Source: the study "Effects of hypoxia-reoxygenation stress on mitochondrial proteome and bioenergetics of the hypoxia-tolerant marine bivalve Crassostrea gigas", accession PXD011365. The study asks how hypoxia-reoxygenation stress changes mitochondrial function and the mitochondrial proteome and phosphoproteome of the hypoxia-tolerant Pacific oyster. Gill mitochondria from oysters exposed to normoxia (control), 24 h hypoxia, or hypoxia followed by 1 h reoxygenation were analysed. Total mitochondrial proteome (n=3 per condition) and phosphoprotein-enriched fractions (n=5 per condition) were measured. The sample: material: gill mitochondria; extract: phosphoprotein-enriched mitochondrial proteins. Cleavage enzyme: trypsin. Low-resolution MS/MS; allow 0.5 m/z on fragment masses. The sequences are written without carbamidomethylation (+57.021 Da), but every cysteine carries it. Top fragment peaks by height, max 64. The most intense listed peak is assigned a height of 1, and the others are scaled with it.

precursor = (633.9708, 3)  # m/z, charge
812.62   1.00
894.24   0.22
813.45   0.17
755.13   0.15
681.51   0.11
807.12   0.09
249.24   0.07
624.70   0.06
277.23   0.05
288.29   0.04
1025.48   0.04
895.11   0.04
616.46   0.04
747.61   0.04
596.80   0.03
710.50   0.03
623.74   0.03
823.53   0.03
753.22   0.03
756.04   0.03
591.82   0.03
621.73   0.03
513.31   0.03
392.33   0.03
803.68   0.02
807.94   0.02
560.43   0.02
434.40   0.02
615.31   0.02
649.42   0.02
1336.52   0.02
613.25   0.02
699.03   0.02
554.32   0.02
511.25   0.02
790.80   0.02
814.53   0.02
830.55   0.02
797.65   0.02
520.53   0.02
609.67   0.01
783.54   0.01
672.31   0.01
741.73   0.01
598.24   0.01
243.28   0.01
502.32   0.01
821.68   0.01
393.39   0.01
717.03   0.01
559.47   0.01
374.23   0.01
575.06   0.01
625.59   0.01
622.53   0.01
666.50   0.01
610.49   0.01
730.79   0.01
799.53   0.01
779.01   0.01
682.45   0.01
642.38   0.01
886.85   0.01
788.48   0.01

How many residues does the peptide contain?
Number of residues: 16.

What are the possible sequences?
1) IYDFDEDDVISGKDLR (99%)

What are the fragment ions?
y2 288.29; y11^2 623.74; y12^2 681.51; y13^2 755.13; y14^2 812.62; y15^2 894.24; b2 277.23; b3 392.33; b14^2 807.12; y4-H2O 513.31; y14-H2O^2 803.68; a2 249.24

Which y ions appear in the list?
y2, y11, y12, y13, y14 and y15.

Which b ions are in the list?
b2, b3 and b14.

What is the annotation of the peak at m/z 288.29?
It is y2 at m/z 288.29: the last 2 residues (LR), charge 1+.